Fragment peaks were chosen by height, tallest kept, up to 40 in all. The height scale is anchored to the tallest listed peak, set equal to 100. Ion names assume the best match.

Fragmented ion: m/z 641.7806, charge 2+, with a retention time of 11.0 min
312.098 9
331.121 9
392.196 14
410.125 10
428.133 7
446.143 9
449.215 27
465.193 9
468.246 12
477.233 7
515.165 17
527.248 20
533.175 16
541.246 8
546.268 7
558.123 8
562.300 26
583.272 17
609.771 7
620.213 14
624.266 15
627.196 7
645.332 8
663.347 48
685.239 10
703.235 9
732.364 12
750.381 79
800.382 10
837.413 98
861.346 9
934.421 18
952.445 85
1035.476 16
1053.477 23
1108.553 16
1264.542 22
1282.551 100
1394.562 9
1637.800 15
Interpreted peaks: 392.196 -> y3+ +HHV; 449.215 -> y4+ +G; 562.300 -> y5+ +L; 663.347 -> y6+ +T; 750.381 -> y7+ +S; 837.413 -> y8+ +S; 952.445 -> y9+ +D; 1053.477 -> y10+ +T; 527.248 -> y10++; 331.121 -> b4+; 446.143 -> b5+ +D; 533.175 -> b6+ +S; 620.213 -> b7+ +S; 645.332 -> y6-H2O+; 732.364 -> y7-H2O+; 934.421 -> y9-H2O+; 1035.476 -> y10-H2O+; 428.133 -> b5-H2O+; 515.165 -> b6-H2O+; 703.235 -> b8-H2O+; 1282.551 -> p+
Candidate: GGDTDSSTLGHHV (prob. 0.99)
Modifications: none
Explained intensity: 76%
Bonds covered: 8 of 12
From protein: Septin-2 (Septin2, Q91Y81)
Neutral mass: 1281.547 Da
Residues whose order the peaks leave open: G1-D3, H11-V13

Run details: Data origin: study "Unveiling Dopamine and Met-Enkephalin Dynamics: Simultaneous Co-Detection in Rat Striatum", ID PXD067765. The sample material stems from Rattus norvegicus. Fast-scan cyclic voltammetry at carbon microelectrodes was used to co-detect dopamine and met-enkephalin release in rat striatal slices under electrical stimulation of varying parameters. Peptides released from slices were captured on C18 microbeads and analysed by mass spectrometry to validate the enkephalin signals. No protease was used to prepare these peptides. The spectra were recorded on timsTOF Pro 2.